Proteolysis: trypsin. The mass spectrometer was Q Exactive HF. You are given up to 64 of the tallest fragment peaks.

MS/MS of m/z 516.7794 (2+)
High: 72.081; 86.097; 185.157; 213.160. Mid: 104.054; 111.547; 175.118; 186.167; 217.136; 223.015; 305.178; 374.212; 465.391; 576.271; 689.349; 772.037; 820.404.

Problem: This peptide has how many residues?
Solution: The peptide is 9 residues long.

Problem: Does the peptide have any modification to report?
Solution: None.

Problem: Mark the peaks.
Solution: y1 +R 175.118, y3 +QA 374.212, y5 +SD 576.271, y6 +L 689.349, y7 +M 820.404, b2 +VL 213.160, V immonium 72.081, L/I immonium 86.097, M immonium 104.054

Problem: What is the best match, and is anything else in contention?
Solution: VLMLSDQAR
Estimated probability: 99%

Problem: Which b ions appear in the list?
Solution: b2.

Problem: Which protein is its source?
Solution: FeS assembly protein SufD (sufD, A0A0H2ZMP6, Streptococcus pneumoniae), residues 333 to 341.

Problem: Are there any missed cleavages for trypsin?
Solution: Count: 0.

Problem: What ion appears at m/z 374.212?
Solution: You are looking at y3 at m/z 374.212, which corresponds to the last 3 residues (QAR), charge 1+.